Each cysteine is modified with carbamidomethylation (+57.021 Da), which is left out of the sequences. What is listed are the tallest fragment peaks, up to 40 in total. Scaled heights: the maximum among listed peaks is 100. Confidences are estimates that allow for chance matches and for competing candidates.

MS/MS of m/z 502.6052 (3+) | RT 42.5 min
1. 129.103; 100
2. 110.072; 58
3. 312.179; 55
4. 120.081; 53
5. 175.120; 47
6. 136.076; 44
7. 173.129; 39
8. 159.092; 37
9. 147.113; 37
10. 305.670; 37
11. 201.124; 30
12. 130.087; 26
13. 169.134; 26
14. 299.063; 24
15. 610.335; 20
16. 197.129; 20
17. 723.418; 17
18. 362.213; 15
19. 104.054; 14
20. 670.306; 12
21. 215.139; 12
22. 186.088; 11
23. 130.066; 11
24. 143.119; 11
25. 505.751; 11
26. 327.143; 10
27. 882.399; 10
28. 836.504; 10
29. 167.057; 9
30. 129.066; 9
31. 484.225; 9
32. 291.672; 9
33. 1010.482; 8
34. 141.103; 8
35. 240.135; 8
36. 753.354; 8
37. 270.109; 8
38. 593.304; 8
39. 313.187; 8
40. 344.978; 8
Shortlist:
1) SLVPVKEQSFSER (confidence 90%)
Mods: none | Formula: C66H108N18O22 | Calculated mass: 1504.7886 Da | Precursor error: +3.5 ppm | Bonds covered: 5 of 12 | Neutral mass: 1504.794 Da
Peak assignments: 120.081 [immonium F]; 173.129 [a2]; 175.120 [y1]; 201.124 [b2]; 505.751 [y8++]; 753.354 [y6]; 882.399 [y7]

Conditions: Organisms in this study: Candidatus Kuenenia stuttgartensis and Candidatus Brocadia sapporoensis. Recorded for this sample: material: enrichment culture biomass. Proteolytic enzyme: trypsin. Tandem mass spectra were obtained on Q Exactive by means of HCD fragmentation.